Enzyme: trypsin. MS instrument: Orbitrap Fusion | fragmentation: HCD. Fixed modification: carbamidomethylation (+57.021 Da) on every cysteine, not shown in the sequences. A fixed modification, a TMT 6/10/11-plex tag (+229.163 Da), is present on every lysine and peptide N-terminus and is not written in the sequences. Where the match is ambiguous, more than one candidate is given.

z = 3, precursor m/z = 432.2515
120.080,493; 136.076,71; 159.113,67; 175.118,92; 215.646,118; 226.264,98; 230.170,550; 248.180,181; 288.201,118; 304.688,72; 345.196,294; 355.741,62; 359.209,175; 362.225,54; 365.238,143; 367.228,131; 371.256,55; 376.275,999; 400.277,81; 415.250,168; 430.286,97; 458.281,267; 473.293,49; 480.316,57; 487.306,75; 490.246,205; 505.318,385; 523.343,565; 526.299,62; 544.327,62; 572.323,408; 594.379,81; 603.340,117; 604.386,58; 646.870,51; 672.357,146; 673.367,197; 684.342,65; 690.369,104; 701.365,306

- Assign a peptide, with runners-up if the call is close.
  1. DINEAFK, near certain, 99%

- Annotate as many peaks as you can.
  y1 = 376.275, y2 = 523.343, cleaved tag = 230.170, immonium F = 120.080, b3 = 572.323, b4 = 701.365, b1 = 345.196, b2 = 458.281, a4 = 673.367, a2 = 430.286, y3 = 594.379, b4-NH3 = 684.342, a3 = 544.327

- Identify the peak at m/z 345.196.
  That's b1 at m/z 345.196, in other words the first residue (D), charge 1+.

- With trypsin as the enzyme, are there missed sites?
  Missed sites: 0.

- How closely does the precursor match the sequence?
  Computed m/z 432.2518, giving -0.6 ppm error.

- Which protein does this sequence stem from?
  Transcription factor E2-alpha (TCF3, P15923), residues 564 to 570 (not unique: other genes encoding it, 2).